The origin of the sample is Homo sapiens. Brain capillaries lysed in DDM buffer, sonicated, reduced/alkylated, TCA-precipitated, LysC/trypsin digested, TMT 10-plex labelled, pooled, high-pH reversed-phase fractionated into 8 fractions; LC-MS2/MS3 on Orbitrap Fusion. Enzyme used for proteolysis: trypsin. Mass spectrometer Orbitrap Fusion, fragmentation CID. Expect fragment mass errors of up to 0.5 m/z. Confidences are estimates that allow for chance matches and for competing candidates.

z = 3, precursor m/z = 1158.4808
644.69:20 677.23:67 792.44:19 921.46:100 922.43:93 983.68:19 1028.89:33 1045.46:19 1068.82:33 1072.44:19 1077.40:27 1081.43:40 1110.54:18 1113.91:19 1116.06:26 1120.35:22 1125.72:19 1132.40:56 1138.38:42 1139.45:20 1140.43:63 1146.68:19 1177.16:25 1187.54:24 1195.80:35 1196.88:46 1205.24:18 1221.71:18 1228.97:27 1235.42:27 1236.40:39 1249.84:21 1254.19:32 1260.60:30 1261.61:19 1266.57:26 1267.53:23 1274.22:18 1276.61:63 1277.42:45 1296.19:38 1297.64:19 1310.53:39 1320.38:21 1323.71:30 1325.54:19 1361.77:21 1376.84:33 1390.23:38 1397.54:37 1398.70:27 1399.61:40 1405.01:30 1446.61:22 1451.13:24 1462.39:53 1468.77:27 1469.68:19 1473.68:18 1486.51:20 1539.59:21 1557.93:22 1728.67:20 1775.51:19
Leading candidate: (tmt)-EQPAGAC(cam)EYSYC(cam)EDESATGGC(cam)PFGPYQGR isolated at M+1
Probability: 70%
Lower-ranked matches: (tmt)-EQ(deam)PAGAC(cam)EYSYC(cam)EDESATGGC(cam)PFGPYQGR, probability 15%
Peak assignments under the best match: y6 (677.23) | y8 (921.46) | y9 (1081.43) | y10 (1138.38) | y15²⁺ (792.44) | y28²⁺ (1557.93) | b8 (1072.44) | b9 (1235.42) | b20²⁺ (1196.88) | b21²⁺ (1276.61) | y10-H2O (1120.35) | y20-H2O²⁺ (1110.54) | b20-H2O²⁺ (1187.54)